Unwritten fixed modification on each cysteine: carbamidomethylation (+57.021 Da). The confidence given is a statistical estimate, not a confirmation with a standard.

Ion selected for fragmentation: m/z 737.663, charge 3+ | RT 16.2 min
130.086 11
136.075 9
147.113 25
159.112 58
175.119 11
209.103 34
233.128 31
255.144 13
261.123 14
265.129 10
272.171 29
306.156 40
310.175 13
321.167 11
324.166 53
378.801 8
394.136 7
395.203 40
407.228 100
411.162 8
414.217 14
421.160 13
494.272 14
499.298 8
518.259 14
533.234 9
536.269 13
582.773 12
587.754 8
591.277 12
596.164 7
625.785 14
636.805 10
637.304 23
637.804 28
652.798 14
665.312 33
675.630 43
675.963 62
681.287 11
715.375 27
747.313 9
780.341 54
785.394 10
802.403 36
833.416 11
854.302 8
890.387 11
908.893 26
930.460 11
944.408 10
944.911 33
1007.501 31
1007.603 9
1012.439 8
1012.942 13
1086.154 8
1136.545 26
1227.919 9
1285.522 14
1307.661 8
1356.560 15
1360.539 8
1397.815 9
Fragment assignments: 147.113 -> y1; 310.175 -> y2; 407.228 -> y3; 536.269 -> y4; 665.312 -> y5; 780.341 -> y6; 1285.522 -> y11; 1356.560 -> y12; 747.313 -> y13(2+); 908.893 -> y16(2+); 944.408 -> y17(2+); 1012.942 -> y18(2+); 675.630 -> y18(3+); 324.166 -> b3; 395.203 -> b4; 494.272 -> b5; 591.277 -> b12(2+); 130.086 -> y1-17; 518.259 -> y4-18; 306.156 -> b3-18; 625.785 -> b13-18(2+); 159.112 -> a2; 209.103 -> int. HA; 233.128 -> int. PY-28; 261.123 -> int. PY; 136.075 -> Y immonium; 675.963 -> y18(3+) iso1
Candidate: SVHAVHSHAD(-18.01)GTSYDEEPYK, 0.70; alternatively SVHAVHSHADGT(-18.01)SYDEEPYK, 0.15
Protein: Dolichyl-diphosphooligosaccharide--protein glycosyltransferase subunit WBP1 (WBP1, P33767); Location: 266-285

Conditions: The biological source of the sample is Saccharomyces cerevisiae. Recorded for this sample: strain: BY4742 derivative; material: purified oligosaccharyltransferase complex; genotype: OST3 complex only (ost6 deletion, OST3 overexpression, OST4-1D4 tag); extract: tryptic peptides, EndoH deglycosylated. The proteins underwent trypsin digestion. Fragmentation was carried out by HCD, with Q Exactive as the instrument.